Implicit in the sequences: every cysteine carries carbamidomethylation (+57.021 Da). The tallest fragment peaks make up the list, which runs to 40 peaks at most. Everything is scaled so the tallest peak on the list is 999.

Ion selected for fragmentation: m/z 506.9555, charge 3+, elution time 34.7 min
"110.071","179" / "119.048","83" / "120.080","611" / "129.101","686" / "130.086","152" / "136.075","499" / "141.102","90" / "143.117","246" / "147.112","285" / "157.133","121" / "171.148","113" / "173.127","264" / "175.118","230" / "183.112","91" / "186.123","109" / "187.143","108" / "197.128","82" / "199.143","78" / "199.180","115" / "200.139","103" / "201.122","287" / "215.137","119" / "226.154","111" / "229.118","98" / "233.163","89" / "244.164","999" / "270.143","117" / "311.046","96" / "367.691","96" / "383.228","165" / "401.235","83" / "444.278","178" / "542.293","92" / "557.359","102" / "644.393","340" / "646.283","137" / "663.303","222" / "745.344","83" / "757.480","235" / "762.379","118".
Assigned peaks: [(147.11, "y1 +K"), (244.16, "y2 +P"), (444.28, "y4 +SI"), (557.36, "y5 +I"), (644.39, "y6 +S"), (757.48, "y7 +L"), (200.14, "b2 +AK"), (663.30, "b6"), (762.38, "b7 +V"), (129.10, "y1-H2O"), (130.09, "y1-NH3"), (226.15, "y2-H2O"), (183.11, "b2-NH3"), (646.28, "b6-NH3"), (745.34, "b7-NH3"), (173.13, "internal-LS-CO"), (201.12, "internal-LS"), (401.24, "internal-LSIS"), (136.08, "imm. Y")]
First choice: AKYENGVLSISIPK (near certain, 99%)
Modifications: none
Precursor mass error: -0.4 ppm
Intensity explained: 62%

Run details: The sample: organism: human gut metagenome; material: feces (ex vivo cultured gut microbiota). Cleavage enzyme: trypsin. Instrument: Orbitrap Exploris 480, HCD.